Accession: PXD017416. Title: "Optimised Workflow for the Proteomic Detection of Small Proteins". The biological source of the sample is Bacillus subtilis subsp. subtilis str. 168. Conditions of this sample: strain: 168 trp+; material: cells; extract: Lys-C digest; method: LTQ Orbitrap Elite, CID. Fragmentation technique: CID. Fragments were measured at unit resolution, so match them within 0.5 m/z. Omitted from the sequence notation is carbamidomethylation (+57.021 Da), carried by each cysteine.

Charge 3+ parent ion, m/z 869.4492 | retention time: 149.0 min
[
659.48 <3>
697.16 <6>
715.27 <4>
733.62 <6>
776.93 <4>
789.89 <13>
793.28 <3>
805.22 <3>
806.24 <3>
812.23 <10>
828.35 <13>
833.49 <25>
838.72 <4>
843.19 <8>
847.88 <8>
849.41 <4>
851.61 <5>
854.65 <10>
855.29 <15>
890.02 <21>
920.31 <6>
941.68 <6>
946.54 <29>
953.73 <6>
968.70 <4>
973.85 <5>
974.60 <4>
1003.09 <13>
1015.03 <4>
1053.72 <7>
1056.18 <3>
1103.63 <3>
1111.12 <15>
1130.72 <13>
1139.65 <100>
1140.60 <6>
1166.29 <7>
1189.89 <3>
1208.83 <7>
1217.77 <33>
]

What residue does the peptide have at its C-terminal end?
Residue: lysine (K).

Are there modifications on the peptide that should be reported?
Yes, namely carbamylation on the N-terminus.

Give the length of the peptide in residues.
Length: 23 residues.

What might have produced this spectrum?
{"[Carbamyl]-EGVGDTLLISLQDVTREQLGYEK": "85%"}

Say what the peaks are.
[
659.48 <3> ?
697.16 <6> ?
715.27 <4> b7
733.62 <6> ?
776.93 <4> ?
789.89 <13> y13++
793.28 <3> ?
805.22 <3> ?
806.24 <3> ?
812.23 <10> y22+++
828.35 <13> b8
833.49 <25> y14++
838.72 <4> ?
843.19 <8> ?
847.88 <8> ?
849.41 <4> y7-NH3
851.61 <5> ?
854.65 <10> ?
855.29 <15> ?
890.02 <21> y15++
920.31 <6> ?
941.68 <6> b9
946.54 <29> y16++
953.73 <6> ?
968.70 <4> ?
973.85 <5> ?
974.60 <4> ?
1003.09 <13> y17++
1015.03 <4> ?
1053.72 <7> y18++
1056.18 <3> b19++
1103.63 <3> ?
1111.12 <15> y19++
1130.72 <13> y20-H2O++
1139.65 <100> y20++
1140.60 <6> ?
1166.29 <7> b21++
1189.89 <3> ?
1208.83 <7> ?
1217.77 <33> y22++
]